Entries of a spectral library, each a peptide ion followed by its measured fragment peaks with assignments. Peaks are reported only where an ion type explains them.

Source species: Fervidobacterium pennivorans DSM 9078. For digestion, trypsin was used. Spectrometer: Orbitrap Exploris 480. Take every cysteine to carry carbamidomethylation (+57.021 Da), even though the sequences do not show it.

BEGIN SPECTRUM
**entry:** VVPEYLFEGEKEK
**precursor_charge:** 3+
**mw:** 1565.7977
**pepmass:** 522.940
MZ,I(rel),label
171.149,100,a2
129.102,83,y1-H2O
120.081,47,F immonium
866.424,38,y7
390.166,37,int(PEY)
136.076,33,Y immonium
1142.572,29,y9
199.144,28,b2
590.314,28,y5
979.510,21,y8
719.357,21,y6
684.838,17,y11++
147.113,16,y1
503.250,15,int(PEYL)
456.894,13,y11+++
1271.615,12,y10
130.086,10,y1-NH3
404.250,10,y3
258.145,8,y2-H2O
701.347,8,y6-H2O
444.212,7,int(EGEK)
276.157,7,y2
650.320,6,int(PEYLF)
572.297,5,y9++ isotope
636.311,5,y10++
295.661,4,y5++
571.790,4,y9++
848.417,4,y7-H2O
END SPECTRUM
Confidence: confident